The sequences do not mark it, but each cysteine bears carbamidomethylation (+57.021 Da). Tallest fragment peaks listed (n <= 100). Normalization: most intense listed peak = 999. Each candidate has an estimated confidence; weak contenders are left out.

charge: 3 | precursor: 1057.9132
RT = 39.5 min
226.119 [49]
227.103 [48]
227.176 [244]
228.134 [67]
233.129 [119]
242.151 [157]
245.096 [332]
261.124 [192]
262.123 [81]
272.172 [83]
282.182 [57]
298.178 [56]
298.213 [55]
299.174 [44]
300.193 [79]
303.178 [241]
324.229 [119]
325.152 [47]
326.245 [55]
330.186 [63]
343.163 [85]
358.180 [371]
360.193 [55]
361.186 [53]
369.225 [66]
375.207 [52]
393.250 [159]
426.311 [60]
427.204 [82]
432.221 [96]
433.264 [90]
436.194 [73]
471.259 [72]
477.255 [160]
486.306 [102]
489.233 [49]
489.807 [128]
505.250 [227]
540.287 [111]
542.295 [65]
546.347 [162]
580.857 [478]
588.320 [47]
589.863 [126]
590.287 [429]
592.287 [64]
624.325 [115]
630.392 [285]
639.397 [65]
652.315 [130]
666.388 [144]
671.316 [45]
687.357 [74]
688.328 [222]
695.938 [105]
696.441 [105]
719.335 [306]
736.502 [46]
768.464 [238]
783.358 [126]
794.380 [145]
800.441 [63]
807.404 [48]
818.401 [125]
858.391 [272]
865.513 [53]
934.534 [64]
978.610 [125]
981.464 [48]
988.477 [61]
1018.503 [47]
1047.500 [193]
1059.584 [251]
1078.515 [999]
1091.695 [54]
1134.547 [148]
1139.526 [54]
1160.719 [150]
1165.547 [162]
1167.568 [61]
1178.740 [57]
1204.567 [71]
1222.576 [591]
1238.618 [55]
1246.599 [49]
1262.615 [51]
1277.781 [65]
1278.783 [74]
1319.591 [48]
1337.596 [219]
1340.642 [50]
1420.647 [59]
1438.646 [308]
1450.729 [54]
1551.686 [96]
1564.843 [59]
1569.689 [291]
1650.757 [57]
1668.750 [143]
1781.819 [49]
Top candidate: LIAKPSSAPLLSVLLVMTDGSPYVEGTEQR
Certainty: high
Monoisotopic mass: 3170.6897 Da; Mass error: +8.8 ppm; Matched intensity: 59%; Bond coverage: 23 of 29; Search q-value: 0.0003; Source protein: Uncharacterized protein (NITMOv2_1004, A0A0K2G8Z6); Position in protein: 96-125; Observed mass: 3170.718 Da; Stretches of unproven order: P5-A8, G26-T27, Q29-R30
Peak annotations:
y2	303.178
y3	432.221
y5	590.287
y6	719.335
y7	818.401
y8	981.464
y9	1078.515
y10	1165.547
y11	1222.576
y12	1337.596
y13	1438.646
y14	1569.689
y15	1668.750
y16	1781.819
b2	227.176
b3	298.213
b4	426.311
b8	768.464
b9	865.513
b9(2+)	433.264
b10	978.610
b10(2+)	489.807
b11	1091.695
b11(2+)	546.347
b12(2+)	589.863
b13	1277.781
b13(2+)	639.397
b14(2+)	695.938
y11-H2O	1204.567
y12-H2O	1319.591
y13-H2O	1420.647
y14-H2O	1551.686
y15-H2O	1650.757
b12-H2O	1160.719
b12-H2O(2+)	580.857
b13-H2O(2+)	630.392
PY-CO internal	233.129
PY internal	261.124
APL internal	282.182
LSV internal	300.193
PLL internal	324.229
VLL internal	326.245
PSSA internal	343.163
PYV internal	360.193
PYVE internal	489.233
b14(2+) isotope	696.441
b13 isotope	1278.783

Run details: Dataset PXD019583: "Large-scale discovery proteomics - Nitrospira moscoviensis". The sample was taken from Nitrospira moscoviensis. Conditions of this sample: strain: M-1; genome: NZ_CP011801.1; material: cells; medium: NOB mineral salts medium with nitrite; setting: membrane bioreactor, steady state; extract: membrane protein fraction (DDM solubilised). Proteins were digested with trypsin. The experiment used Q Exactive as its mass spectrometer.